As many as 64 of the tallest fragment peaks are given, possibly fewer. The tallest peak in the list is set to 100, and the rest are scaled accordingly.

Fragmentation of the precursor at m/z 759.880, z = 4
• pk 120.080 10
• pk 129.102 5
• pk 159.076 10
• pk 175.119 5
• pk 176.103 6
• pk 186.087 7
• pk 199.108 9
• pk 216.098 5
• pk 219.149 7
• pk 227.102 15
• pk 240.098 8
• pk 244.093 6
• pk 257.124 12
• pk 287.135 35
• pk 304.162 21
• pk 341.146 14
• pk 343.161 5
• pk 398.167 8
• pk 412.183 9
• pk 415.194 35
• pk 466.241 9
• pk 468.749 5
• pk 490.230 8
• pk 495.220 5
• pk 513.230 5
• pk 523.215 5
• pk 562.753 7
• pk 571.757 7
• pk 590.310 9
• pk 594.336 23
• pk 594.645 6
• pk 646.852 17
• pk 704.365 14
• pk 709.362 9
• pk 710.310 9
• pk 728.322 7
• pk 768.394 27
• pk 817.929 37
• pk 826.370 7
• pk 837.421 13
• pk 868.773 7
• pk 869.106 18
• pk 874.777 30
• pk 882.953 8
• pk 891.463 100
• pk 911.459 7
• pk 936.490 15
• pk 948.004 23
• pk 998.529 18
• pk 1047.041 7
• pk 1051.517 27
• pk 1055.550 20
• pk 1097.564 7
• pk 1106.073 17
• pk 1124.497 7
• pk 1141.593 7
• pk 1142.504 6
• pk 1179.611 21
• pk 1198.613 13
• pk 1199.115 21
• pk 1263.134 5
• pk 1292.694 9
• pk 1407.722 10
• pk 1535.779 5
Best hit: TGQQPENATNTIFVQDIKDVQDKYQR
Match confidence: 99%
Modified residues: none
Calculated monoisotopic mass: 3035.4948 Da
Intensity explained: 87%
Cleavages seen: 23 of 25
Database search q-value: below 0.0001
From protein: Peptidase (D2S45_09500, A0A3R7W091)
Neutral mass: 3035.491 Da
Residues the ladder does not order: T1-G2, Y24-Q25
Peak assignments: Imm-F 120.080, b2 159.076, y1 175.119, GQ internal 186.087, PE-28 internal 199.108, TN internal 216.098, PE internal 227.102, EN internal 244.093, QQ internal 257.124, b3 287.135, PEN internal 341.146, VQD internal 343.161, b4-17 398.167, PENA internal 412.183, b4 415.194, y3 466.241, y7^2+ 468.749, FVQD internal 490.230, b5-17 495.220, PENAT internal 513.230, y9^2+ 590.310, y4 594.336, y14^3+ 594.645, y10^2+ 646.852, y11^2+ 704.365, y5 709.362, y12^2+ 768.394, y13^2+ 817.929, b8 826.370, y6 837.421, y22^3+ 874.777, y14-17^2+ 882.953, y14^2+ 891.463, y7 936.490, y15^2+ 948.004, y16^2+ 998.529, y17-17^2+ 1047.041, y8 1051.517, y17^2+ 1055.550, y18-17^2+ 1097.564, y18^2+ 1106.073, b11-18 1124.497, y19^2+ 1141.593, b11 1142.504, y9 1179.611, y20^2+ 1198.613, y20^2+ isotope 1199.115, y21^2+ 1263.134, y10 1292.694, y11 1407.722, y12 1535.779

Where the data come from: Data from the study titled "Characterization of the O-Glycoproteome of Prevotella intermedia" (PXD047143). Sample source (organism): Prevotella intermedia ATCC 25611 = DSM 20706. Proteolytic enzyme: trypsin. Spectrometer: Orbitrap Fusion Lumos.